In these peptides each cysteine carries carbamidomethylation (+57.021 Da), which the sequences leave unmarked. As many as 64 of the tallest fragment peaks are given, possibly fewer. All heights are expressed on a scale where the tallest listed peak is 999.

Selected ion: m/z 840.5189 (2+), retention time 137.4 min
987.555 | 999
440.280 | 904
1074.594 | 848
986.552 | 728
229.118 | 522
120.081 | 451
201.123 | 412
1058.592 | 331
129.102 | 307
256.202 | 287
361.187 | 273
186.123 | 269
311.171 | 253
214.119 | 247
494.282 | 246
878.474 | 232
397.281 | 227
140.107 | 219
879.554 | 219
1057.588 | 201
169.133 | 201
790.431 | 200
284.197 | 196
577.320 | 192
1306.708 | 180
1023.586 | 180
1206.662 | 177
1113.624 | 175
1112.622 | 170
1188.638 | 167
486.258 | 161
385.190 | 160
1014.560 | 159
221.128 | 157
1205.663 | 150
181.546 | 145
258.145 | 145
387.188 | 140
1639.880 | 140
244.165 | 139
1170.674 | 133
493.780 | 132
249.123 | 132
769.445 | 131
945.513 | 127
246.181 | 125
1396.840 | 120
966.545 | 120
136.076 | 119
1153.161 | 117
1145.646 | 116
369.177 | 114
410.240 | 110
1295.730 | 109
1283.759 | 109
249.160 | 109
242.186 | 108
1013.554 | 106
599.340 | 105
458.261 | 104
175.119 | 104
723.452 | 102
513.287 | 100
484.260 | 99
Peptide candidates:
1) K(+56.03)VLIQTK(+56.03)ATDILPK (prob. 0.40)
2) something unlisted (prob. 0.60)
Observed mass: 1679.023 Da
Fragment assignments: {"y_2+": 244.165, "y_10+": 1170.674, "y_11+": 1283.759, "y_12+": 1396.840, "b_2+": 284.197, "b_3+": 397.281, "y_1-H2O+": 129.102, "a_2+": 256.202}

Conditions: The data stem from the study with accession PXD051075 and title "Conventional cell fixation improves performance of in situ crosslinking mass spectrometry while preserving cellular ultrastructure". Organisms in this study: Escherichia coli and Homo sapiens. Sample details: strain: A549; material: cells; treatment: 4% formaldehyde fixation; dose: 1 mM labeling reagent; time: 30 min labeling; medium: Ham's F-12K with 10% FBS. The digest was prepared with trypsin. Recorded with HCD fragmentation (instrument: Orbitrap Eclipse).